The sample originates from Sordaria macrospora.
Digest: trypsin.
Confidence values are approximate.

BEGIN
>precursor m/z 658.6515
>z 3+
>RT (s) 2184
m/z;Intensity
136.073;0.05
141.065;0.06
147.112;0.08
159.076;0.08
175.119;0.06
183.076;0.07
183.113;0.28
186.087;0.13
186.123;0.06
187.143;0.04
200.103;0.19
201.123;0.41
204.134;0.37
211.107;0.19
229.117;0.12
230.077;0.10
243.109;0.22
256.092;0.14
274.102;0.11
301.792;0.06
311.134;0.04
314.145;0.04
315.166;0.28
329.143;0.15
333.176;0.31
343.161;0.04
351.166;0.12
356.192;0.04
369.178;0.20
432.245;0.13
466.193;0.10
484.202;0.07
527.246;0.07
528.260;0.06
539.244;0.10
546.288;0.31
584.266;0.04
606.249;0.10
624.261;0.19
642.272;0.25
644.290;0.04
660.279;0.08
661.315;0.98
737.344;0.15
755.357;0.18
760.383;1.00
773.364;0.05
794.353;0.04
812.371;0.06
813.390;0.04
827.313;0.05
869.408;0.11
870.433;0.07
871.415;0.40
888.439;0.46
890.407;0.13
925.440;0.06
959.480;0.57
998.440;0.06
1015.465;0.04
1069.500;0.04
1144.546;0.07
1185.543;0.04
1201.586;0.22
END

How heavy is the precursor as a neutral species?
Multiplying (m/z − 1.00728) by 3 gives a neutral mass of 1972.933 Da.

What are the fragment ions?
141.065 is internal GT-H2O, 147.112 is y1, 159.076 is internal GT, 186.087 is internal GQ, 186.123 is y2-H2O, 200.103 is internal QA, 201.123 is a2, 204.134 is y2, 211.107 is b2-H2O, 229.117 is b2, 230.077 is internal DN, 243.109 is internal GGQ, 256.092 is internal GTD-H2O, 274.102 is internal GTD, 314.145 is internal GGQA, 315.166 is y3-H2O, 329.143 is internal VDN, 333.176 is y3, 343.161 is internal QVD, 356.192 is internal LGGQ, 369.178 is b4-H2O, 432.245 is y4, 484.202 is b5-H2O, 546.288 is y5, 642.272 is b7-H2O, 644.290 is y6-NH3, 660.279 is b7, 661.315 is y6, 755.357 is b8-H2O, 760.383 is y7, 773.364 is b8, 812.371 is b9-H2O, 869.408 is b10-H2O, 870.433 is y8-H2O, 871.415 is y8-NH3, 888.439 is y8, 959.480 is y9, 998.440 is b11-NH3, 1015.465 is b11, 1144.546 is y11, 1201.586 is y12

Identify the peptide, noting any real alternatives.
  EVGTDGTLGGQAQVDNVEGK (confident)

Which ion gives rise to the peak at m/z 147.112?
The signal at m/z 147.112 is annotated y1: the last residue (K), charge 1+.

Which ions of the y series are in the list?
y1, y2, y3, y4, y5, y6, y7, y8, y9, y11 and y12.